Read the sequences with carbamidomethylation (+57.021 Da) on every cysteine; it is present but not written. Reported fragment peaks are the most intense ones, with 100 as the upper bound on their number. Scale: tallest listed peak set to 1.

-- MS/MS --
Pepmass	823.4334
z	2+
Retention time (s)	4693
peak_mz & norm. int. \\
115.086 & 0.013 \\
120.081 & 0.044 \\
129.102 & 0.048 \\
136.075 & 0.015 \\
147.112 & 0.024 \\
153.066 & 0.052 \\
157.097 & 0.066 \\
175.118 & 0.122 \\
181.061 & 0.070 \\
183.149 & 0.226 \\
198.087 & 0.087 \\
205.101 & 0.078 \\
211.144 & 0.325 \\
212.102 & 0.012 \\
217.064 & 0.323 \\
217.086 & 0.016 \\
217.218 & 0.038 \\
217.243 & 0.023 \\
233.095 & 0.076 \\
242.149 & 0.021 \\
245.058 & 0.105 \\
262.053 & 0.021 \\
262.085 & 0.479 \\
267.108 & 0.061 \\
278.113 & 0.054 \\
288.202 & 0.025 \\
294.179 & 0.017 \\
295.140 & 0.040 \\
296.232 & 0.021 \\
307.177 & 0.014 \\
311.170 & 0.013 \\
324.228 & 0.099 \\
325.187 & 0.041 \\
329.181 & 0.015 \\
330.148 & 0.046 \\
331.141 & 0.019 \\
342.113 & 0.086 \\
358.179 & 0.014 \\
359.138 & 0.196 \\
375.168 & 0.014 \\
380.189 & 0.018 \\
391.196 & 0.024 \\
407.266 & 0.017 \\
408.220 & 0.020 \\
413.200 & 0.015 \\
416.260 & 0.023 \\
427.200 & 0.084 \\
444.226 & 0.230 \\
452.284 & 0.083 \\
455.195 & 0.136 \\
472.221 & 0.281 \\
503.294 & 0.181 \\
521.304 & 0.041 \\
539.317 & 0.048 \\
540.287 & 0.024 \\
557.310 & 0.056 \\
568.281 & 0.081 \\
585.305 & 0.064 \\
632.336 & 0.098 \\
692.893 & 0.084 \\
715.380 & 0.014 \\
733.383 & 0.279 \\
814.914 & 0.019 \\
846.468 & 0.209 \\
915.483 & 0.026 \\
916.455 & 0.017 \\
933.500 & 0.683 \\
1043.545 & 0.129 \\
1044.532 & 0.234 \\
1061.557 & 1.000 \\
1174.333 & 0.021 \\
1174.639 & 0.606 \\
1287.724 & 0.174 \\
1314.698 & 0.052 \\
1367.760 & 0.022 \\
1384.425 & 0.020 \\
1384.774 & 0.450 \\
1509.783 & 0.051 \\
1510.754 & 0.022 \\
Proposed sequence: M[+15.9949]NPLIQSLTESQLR [confident]
Mods: oxidation on M1 | Formula: C69H120N20O24S | Monoisotopic mass: 1644.8505 Da | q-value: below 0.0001
Fragment ions:
175.12 → y1
183.15 → PL-CO internal
198.09 → b2-CH4SO
211.14 → PL internal
212.10 → NP internal
242.15 → IQ internal
245.06 → b2-NH3
262.09 → b2
288.20 → y2
295.14 → b3-CH4SO
311.17 → IQS-H2O internal
324.23 → PLI internal
325.19 → NPL internal
329.18 → IQS internal
331.14 → a3
342.11 → b3-NH3
359.14 → b3
408.22 → b4-CH4SO
416.26 → y3
444.23 → a4
452.28 → PLIQ internal
455.20 → b4-NH3
472.22 → b4
503.29 → y4
521.30 → b5-CH4SO
539.32 → PLIQS internal
557.31 → a5
568.28 → b5-NH3
585.31 → b5
632.34 → y5
692.89 → y12^2
733.38 → y6
814.91 → precursor-NH3^2
846.47 → y7
915.48 → y8-H2O
933.50 → y8
1043.55 → y9-H2O
1044.53 → y9-NH3
1061.56 → y9
1174.64 → y10
1287.72 → y11
1367.76 → y12-NH3
1384.77 → y12

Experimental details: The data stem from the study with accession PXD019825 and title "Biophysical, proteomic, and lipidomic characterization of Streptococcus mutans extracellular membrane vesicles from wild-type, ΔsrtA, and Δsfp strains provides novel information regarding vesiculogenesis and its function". Sampled organism(s): Streptococcus mutans serotype C. Sample conditions: material: cytoplasmic membrane; medium: Terleckyj defined medium; genotype: sfp deletion. The digestion used trypsin. Spectrometer: Q Exactive HF.